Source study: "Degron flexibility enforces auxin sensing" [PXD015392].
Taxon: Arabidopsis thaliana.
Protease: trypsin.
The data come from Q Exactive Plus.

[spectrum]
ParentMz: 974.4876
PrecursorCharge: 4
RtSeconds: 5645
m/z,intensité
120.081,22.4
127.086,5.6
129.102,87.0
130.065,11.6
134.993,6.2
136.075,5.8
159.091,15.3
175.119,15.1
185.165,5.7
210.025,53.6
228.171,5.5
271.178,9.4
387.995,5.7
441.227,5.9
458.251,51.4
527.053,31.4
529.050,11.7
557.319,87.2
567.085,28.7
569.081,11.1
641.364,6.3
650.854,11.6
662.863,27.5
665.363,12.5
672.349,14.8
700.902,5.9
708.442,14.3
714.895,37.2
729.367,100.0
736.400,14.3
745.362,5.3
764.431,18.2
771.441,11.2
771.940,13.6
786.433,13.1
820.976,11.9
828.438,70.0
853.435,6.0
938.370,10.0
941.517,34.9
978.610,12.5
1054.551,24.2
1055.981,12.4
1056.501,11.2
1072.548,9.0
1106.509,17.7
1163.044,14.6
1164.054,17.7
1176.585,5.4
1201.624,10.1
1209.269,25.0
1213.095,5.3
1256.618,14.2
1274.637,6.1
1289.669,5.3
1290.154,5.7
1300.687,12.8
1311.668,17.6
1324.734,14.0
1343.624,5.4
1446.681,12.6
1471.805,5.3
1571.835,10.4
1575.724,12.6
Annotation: 120.081 = immonium F; 127.086 = b2-H2O++; 136.075 = immonium Y; 159.091 = immonium W; 175.119 = y1+; 271.178 = b2+; 441.227 = y3-NH3+; 458.251 = y3+; 557.319 = y4+; 662.863 = b12++; 672.349 = y5+; 708.442 = internal-PLRLLD; 729.367 = y6+; 736.400 = b13++; 828.438 = y7+; 941.517 = y8+; 978.610 = b8+; 1055.981 = y17++; 1106.509 = y18++; 1163.044 = y19++; 1176.585 = y30+++; 1256.618 = y10-H2O+; 1274.637 = y10+; 1324.734 = b12+; 1343.624 = y22++; 1446.681 = y12+; 1471.805 = b13+; 1575.724 = y13+
Leading candidate: [Carbamyl]-VKPLRLLDGSSDFVLTYEDKEGDWM[Oxidation]LVGDVPWR - 0.40; else VK[Carbamyl]PLRLLDGSSDFVLTYEDKEGDWM[Oxidation]LVGDVPWR - 0.35
Same sequence; the site is what is uncertain.
Precursor neutral mass: 3893.921 Da